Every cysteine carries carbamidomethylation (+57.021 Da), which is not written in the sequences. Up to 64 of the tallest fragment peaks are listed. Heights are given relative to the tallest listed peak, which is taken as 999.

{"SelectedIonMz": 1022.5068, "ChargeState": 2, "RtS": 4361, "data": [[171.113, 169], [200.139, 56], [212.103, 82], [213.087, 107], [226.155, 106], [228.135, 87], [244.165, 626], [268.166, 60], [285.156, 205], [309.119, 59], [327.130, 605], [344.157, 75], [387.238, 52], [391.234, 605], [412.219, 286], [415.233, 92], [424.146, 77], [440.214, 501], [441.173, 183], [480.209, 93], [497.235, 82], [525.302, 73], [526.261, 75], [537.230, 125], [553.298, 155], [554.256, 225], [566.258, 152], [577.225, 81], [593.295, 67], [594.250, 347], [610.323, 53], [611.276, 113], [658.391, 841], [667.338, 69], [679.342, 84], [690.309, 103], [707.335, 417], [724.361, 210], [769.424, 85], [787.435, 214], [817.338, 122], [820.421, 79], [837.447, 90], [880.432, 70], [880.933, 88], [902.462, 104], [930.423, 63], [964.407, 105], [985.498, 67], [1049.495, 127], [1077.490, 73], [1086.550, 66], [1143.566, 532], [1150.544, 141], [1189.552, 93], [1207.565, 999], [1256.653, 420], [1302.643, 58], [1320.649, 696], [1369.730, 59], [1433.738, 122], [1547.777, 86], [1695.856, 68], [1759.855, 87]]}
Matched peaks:
244.165 y2
391.234 y3
658.391 y6
787.435 y7
902.462 y8
1049.495 y9
1150.544 y10
1207.565 y11
1320.649 y12
1433.738 y13
1547.777 y14
1759.855 y16
880.432 y16(2+)
171.113 b2
285.156 b3
497.235 b5
611.276 b6
724.361 b7
837.447 b8
226.155 y2-H2O
769.424 y7-H2O
985.498 y9-CH4SO
1086.550 y10-CH4SO
1143.566 y11-CH4SO
1189.552 y11-H2O
1256.653 y12-CH4SO
1302.643 y12-H2O
1369.730 y13-CH4SO
1695.856 y16-CH4SO
480.209 b5-NH3
594.250 b6-NH3
707.335 b7-NH3
820.421 b8-NH3
200.139 int. IN-CO
212.103 int. NP
213.087 int. PD
228.135 int. IN
268.166 int. PGI
327.130 int. NPD
415.233 int. PGIF
440.214 int. INPD
441.173 int. NPDN
553.298 int. PDNII
610.323 int. PDNIIG
880.933 y16(2+)+i
Peptide call: GINPDNIIGTM(+15.99)DEPGIFPK
Confidence: almost certain, 99%
Mods: oxidation on M11
Calculated mass: 2042.9983 Da
Precursor error: +0.4 ppm
Intensity explained: 84%
Bond coverage: 13 of 18
Stretches of unproven order: G1-I2, P4-D5, P14-I16, P18-K19

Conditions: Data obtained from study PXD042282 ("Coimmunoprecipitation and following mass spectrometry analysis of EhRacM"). The biological material was derived from Entamoeba histolytica HM-1:IMSS. The sample: strain: HM-1:IMSS; material: trophozoites; genotype: HA-EhRacM overexpression; treatment: DSP crosslinking; medium: BIS medium; extract: anti-HA co-immunoprecipitation eluate. Peptides were produced with trypsin as the protease. Spectrometer: Orbitrap Fusion Lumos.